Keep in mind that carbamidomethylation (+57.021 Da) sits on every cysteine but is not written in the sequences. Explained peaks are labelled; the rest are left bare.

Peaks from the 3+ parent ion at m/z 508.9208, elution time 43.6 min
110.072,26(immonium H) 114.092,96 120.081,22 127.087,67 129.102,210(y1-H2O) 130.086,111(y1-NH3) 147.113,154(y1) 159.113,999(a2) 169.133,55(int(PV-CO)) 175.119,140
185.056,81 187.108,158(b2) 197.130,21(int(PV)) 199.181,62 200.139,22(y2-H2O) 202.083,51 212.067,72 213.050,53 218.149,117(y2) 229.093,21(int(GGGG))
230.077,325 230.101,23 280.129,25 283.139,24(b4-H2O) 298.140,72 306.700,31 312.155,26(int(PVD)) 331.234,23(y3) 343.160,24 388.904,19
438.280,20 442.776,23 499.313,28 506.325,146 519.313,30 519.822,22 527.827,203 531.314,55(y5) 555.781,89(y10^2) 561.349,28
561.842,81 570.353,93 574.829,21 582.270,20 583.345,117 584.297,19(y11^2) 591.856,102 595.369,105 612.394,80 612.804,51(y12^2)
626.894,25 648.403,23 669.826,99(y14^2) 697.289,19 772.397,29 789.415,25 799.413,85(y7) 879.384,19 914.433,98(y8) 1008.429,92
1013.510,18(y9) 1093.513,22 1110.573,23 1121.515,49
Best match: SVGGGGPVDHMAELAK
ID confidence: 99%
Chemical formula: C64H105N19O22S; Share of listed intensity explained: 49%; Backbone bonds with an ion: 11 of 15; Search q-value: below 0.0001; Protein match: WH1 domain-containing protein (DPMN_088848, A0A9D4KVA4); Protein positions: 296-311; Species: Dreissena polymorpha

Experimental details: Origin (species): Dreissena polymorpha. Proteogenomic study of zebra mussel hemolymph combining RNA-seq-derived protein databases with shotgun proteomics to discover immune proteins in hemocytes and plasma. Four hemolymph-derived protein samples were analysed. Proteolysis was carried out with trypsin. The peptides were measured on Q Exactive.